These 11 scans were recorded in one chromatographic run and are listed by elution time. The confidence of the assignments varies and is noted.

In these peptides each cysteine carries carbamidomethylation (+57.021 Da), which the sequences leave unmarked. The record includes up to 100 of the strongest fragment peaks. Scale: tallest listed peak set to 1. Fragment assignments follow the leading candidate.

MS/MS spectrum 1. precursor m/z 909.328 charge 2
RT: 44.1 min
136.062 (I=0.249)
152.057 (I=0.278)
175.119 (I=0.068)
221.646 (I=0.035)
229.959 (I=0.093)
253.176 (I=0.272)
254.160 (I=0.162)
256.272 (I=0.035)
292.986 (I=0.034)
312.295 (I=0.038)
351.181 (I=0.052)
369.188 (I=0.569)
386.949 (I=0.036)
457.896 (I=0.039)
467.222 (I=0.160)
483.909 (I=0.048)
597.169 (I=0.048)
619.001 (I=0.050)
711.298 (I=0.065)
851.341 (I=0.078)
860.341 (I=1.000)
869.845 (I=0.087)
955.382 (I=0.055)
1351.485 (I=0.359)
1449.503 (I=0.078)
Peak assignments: y1 +R = 175.12, y3 +YE = 467.22, y5 +ED = 711.30, y7 +ED = 955.38, b2 +RP = 254.16, b3 +D = 369.19, y11-H3PO4 = 1351.49, b3-H2O = 351.18, precursor-H3PO4++ = 860.34
Proposed sequence: RPDPDS(ph)DEDEDYER (probable)
Elemental formula: C69H101N20O36P
Taxon: Homo sapiens
Order not fixed by the main ion series: R1-P2, P4-D7, E8-D9, E10-D11, Y12-E13

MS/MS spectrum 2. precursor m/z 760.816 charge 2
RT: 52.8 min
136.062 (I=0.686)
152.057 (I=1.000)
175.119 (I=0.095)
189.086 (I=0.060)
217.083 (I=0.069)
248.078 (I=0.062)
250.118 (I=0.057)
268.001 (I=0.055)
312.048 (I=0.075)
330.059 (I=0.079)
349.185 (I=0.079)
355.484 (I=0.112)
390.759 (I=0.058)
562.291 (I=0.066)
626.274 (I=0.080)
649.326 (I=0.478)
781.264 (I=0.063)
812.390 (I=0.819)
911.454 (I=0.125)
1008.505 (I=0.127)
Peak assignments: y1 +R = 175.12, y5 = 562.29, y6 +S = 649.33, y7 +Y = 812.39, y8 +V = 911.45, y9 +P = 1008.51, b2 +SE = 217.08, a2 = 189.09
Proposed sequence: SEES(ph)PVYSNSSVR (probable)
Elemental formula: C59H94N17O28P
Taxon: Homo sapiens
Order not fixed by the main ion series: S1-E2, E3-S4, N9-V12

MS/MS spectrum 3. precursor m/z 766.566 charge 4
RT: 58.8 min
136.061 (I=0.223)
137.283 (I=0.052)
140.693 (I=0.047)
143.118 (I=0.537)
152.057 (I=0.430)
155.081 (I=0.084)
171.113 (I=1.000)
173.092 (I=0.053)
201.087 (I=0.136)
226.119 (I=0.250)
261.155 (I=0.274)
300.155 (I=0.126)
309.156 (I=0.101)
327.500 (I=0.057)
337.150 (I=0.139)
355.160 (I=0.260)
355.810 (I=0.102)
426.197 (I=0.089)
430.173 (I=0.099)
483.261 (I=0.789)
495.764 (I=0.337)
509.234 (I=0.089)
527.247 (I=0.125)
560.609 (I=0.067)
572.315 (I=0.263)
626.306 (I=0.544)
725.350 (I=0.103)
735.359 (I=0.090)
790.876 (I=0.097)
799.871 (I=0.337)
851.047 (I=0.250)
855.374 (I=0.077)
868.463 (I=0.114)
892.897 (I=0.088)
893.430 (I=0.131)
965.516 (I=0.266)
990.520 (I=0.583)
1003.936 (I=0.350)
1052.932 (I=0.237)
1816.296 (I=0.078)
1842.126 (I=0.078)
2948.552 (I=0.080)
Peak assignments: y2 +NK = 261.16, y5 +PMH = 626.31, y9 = 990.52, y9++ = 495.76, b2 +VA = 171.11, b3 +E = 300.16, b8 = 725.35, y14-H3PO4++ = 735.36, y15-H3PO4++ = 799.87, y17-H3PO4++ = 892.90, a2 = 143.12, int. PG = 155.08, int. AT = 173.09, int. AE = 201.09, int. PGA = 226.12, int. AEPG = 355.16, int. PGAEA = 426.20, int. PGAEAT = 527.25
Proposed sequence: VAEPGAEATS(ph)STGEES(ph)GSEHPPAVPMHNK (unlikely); or VAEPGAEATSS(ph)TGEES(ph)GSEHPPAVPMHNK (unlikely); or VAEPGAEATS(ph)STGEESGS(ph)EHPPAVPMHNK (unlikely); or VAEPGAEATSS(ph)TGEESGS(ph)EHPPAVPMHNK (unlikely)
The peaks do not settle the modification site.

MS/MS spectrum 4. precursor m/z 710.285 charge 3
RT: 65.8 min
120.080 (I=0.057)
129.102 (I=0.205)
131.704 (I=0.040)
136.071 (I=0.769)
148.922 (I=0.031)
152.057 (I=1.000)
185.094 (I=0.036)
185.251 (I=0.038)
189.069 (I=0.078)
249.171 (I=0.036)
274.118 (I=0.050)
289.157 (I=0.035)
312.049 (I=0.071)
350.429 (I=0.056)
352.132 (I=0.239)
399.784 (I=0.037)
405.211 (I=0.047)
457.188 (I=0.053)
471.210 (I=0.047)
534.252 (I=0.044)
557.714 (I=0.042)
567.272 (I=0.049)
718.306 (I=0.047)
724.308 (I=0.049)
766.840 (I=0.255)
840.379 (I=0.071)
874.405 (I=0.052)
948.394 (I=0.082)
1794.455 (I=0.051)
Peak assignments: y4 = 405.21, y5 +E = 534.25, b2 +MG = 189.07, b3 +Y = 352.13, y1-H2O = 129.10, y9-H3PO4 = 948.39, y13-H3PO4++ = 718.31, y14-H3PO4++ = 766.84, y15-H3PO4++ = 840.38, F immonium = 120.08
Proposed sequence: MGYFPTEEKS(ph)ETDENSGK (possible); or MGYFPTEEKSET(ph)DENSGK (unlikely); or MGYFPT(ph)EEKSETDENSGK (unlikely)
The peaks do not settle the modification site.
Taxon: Homo sapiens

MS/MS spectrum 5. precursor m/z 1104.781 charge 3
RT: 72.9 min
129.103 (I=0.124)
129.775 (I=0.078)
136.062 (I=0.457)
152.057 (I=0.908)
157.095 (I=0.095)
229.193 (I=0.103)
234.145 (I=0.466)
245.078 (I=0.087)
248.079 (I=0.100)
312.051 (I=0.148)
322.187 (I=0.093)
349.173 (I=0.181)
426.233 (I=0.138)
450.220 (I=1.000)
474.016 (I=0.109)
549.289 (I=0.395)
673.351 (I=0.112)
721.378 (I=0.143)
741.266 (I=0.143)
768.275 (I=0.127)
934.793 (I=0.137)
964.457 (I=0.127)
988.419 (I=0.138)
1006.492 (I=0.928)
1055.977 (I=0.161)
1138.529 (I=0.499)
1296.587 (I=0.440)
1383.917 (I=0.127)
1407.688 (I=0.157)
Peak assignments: y2 +SK = 234.15, y3 +D = 349.17, y4 +T = 450.22, y5 +V = 549.29, y7 +TA = 721.38, y9 +QD = 964.46, y11 +SS = 1138.53, y13 +GT = 1296.59, y1-H2O = 129.10, int. ED = 245.08
Proposed sequence: TTS(ph)EDNEVFGEADANQNNGTSSQDTAVTDSK (possible); or TT(ph)SEDNEVFGEADANQNNGTSSQDTAVTDSK (unlikely); or T(ph)TSEDNEVFGEADANQNNGTSSQDTAVTDSK (unlikely)
The peaks do not settle the modification site.
Taxon: Homo sapiens

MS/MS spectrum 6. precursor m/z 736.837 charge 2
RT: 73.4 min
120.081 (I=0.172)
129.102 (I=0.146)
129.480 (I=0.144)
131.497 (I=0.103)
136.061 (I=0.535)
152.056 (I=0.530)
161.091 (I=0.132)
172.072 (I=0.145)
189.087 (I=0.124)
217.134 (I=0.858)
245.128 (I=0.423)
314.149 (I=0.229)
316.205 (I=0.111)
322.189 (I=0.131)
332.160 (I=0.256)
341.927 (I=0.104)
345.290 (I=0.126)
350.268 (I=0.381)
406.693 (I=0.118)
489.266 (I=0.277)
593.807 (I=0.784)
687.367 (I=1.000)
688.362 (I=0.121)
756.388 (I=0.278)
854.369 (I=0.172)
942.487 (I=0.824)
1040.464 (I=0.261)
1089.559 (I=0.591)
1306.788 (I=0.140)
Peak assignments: y5 = 489.27, y7 +PT = 687.37, y8 +S(ph) = 854.37, y10 +SV = 1040.46, b2 +TS = 189.09, y1-H2O = 129.10, y8-H3PO4 = 756.39, y10-H3PO4 = 942.49, y11-H3PO4 = 1089.56, y12-H3PO4++ = 593.81, a2 = 161.09, int. PF-CO = 217.13, int. PF = 245.13, int. SPF-H2O = 314.15, int. SPF = 332.16, F immonium = 120.08
Proposed sequence: TSPFSVS(ph)PTGPSTK (probable)
Elemental formula: C61H98N15O25P
Taxon: Homo sapiens
Order not fixed by the main ion series: T1-S2, P3-F4, S5-V6, P8-T9, G10-K14

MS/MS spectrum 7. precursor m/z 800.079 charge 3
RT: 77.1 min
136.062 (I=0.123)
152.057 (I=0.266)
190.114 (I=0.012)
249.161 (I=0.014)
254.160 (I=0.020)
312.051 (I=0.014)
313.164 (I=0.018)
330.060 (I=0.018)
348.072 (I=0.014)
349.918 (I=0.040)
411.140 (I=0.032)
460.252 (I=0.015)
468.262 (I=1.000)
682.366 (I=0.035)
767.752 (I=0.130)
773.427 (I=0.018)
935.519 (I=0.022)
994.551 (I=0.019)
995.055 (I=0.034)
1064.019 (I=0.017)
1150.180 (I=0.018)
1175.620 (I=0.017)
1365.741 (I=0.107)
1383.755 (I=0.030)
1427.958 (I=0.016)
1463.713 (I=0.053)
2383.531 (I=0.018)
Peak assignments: y6 = 682.37, y8 +PR = 935.52, y8++ = 468.26, y18++ = 994.55, b3 +SRS(ph) = 411.14, b13 = 1463.71, y2-H2O = 254.16, b3-H3PO4 = 313.16, b13-H3PO4 = 1365.74, y18++ isotope = 995.06
Proposed sequence: SRS(ph)PLLVTVVESDPRPQGQPR (possible); or S(ph)RSPLLVTVVESDPRPQGQPR (unlikely)
The peaks do not settle the modification site.

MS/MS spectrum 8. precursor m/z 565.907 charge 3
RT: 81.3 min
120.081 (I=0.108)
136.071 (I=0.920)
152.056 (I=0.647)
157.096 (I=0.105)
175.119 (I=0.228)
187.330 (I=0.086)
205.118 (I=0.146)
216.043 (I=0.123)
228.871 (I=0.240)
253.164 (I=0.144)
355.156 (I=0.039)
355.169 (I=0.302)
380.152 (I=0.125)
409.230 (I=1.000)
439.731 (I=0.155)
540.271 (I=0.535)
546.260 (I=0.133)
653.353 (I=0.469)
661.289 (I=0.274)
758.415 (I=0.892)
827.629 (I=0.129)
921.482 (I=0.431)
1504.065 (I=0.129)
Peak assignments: y1 +R = 175.12, y3 +PH = 409.23, y3++ = 205.12, y4 +M = 540.27, y5 +L = 653.35, y7-NH3++ = 439.73
Proposed sequence: S(ph)PEDEYELLMPHR (likely); or SPEDEY(ph)ELLMPHR (unlikely)
The peaks do not settle the modification site.
Taxon: Homo sapiens
Apparently also in the isolation window: LRPIYDYLDNGNNK (3+), giving y5 = 546.26, y6 = 661.29, b6 = 758.42, b7 = 921.48

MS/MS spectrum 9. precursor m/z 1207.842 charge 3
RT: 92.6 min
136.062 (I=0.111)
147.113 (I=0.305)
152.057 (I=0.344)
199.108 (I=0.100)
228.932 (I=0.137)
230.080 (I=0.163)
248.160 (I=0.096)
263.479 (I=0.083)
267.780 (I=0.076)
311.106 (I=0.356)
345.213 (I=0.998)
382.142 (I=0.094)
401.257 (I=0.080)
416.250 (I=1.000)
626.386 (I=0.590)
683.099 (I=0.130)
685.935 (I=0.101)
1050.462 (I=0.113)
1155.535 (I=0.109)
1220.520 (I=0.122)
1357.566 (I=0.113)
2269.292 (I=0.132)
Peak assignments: y1 +K = 147.11, y2 +T = 248.16, y3 +P = 345.21, y4 +A = 416.25, y6 +PI = 626.39, y12 = 1357.57, b2 +YM(ox) = 311.11, b3 +A = 382.14, b10 = 1050.46, int. PT = 199.11
Proposed sequence: YM(ox)AENPTAGVVQEEEEDNLEYDS(ph)DGNPIAPTK (likely); or YM(ox)AENPTAGVVQEEEEDNLEY(ph)DSDGNPIAPTK (unlikely)
The peaks do not settle the modification site.
Taxon: Homo sapiens

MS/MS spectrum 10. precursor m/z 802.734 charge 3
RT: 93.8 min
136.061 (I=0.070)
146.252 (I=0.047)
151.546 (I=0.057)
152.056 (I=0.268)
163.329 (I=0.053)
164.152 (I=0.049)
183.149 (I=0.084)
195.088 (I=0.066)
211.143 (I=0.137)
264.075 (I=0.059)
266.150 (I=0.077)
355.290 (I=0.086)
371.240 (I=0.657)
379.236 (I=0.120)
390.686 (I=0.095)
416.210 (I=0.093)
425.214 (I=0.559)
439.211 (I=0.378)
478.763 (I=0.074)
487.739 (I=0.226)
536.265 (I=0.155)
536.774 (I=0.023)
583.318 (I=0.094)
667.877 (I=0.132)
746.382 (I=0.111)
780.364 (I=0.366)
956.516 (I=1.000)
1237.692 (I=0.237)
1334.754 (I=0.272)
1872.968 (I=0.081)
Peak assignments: y3 +PVR = 371.24, y5 +PD = 583.32, y6 +Y = 746.38, y8 +PL = 956.52, y8++ = 478.76, y11 +PAL = 1237.69, y12 +P = 1334.75, y12++ = 667.88, b2 +HG = 195.09, b9-H3PO4 = 780.36, b9-H3PO4++ = 390.69, b10-H3PO4++ = 439.21, b11-H3PO4++ = 487.74, b12-H3PO4++ = 536.27, int. LP-CO = 183.15, int. LP = 211.14, int. PPA = 266.15, int. PPAL = 379.24
Proposed sequence: HGLTSGSAS(ph)PPPPALPLYPDPVR (possible); or HGLTSGS(ph)ASPPPPALPLYPDPVR (unlikely); or HGLTS(ph)GSASPPPPALPLYPDPVR (unlikely); or HGLT(ph)SGSASPPPPALPLYPDPVR (unlikely)
The peaks do not settle the modification site.
Taxon: Homo sapiens

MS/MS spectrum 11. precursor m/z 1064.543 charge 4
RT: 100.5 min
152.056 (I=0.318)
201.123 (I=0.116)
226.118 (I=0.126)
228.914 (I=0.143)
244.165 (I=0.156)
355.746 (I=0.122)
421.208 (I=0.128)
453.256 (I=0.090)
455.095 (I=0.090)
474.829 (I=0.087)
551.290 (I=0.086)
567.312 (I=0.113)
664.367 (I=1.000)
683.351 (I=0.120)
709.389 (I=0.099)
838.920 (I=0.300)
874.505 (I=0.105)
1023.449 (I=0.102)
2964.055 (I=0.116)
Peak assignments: y2 +PK = 244.17, y5 +PPE = 567.31, y6 +P = 664.37, y8 +PL = 874.51, b15-H3PO4++ = 838.92, a2 = 201.12, int. QP = 226.12, int. PPPE = 421.21
Proposed sequence: EVEQPRPQDSNLS(ph)LTVPAPTVAATPQLVTSSSPLPPPEPK (unlikely); or EVEQPRPQDS(ph)NLSLTVPAPTVAATPQLVTSSSPLPPPEPK (unlikely); or EVEQPRPQDSNLSLTVPAPTVAATPQLVTSSS(ph)PLPPPEPK (unlikely); or EVEQPRPQDSNLSLT(ph)VPAPTVAATPQLVTSSSPLPPPEPK (unlikely)
The peaks do not settle the modification site.

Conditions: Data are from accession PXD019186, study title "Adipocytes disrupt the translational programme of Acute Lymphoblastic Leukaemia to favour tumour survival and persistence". In terms of species, the sample is from Homo sapiens. Recorded for this sample: strain: Nalm-6; material: leukaemia cells isolated from co-culture; health: acute lymphoblastic leukaemia; medium: RPMI 1640 with 10% FBS; extract: phosphopeptides (TiO2 enrichment). The protease here was trypsin. The mass spectrometer was Q Exactive.